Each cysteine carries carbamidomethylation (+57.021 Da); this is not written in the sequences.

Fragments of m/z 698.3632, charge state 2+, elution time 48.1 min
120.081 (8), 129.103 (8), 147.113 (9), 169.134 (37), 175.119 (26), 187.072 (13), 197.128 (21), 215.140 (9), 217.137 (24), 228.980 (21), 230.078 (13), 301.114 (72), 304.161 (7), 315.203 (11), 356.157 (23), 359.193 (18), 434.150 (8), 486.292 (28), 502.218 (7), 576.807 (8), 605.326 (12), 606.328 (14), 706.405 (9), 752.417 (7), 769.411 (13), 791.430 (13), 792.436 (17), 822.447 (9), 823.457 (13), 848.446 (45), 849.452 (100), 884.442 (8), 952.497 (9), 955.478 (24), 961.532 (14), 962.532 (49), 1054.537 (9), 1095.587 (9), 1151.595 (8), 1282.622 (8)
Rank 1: MIPVADAPDPELK
Reliability: 99%
Elemental formula: C62H102N14O20S
Calculated mass: 1394.7116 Da
Precursor error: +0.2 ppm
Bonds covered: 7 of 12
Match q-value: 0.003
Peak assignments: y1-H2O (129.103) | y1 (147.113) | a2 (217.137) | y4 (486.292) | y7 (769.411) | y8 (884.442) | y9 (955.478) | y10 (1054.537) | y11 (1151.595)

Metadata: Sample conditions: organism: Metallosphaera javensis; material: whole cells; treatment: none (host monoculture). enzyme=trypsin. Acquisition: HCD on Orbitrap Exploris 480.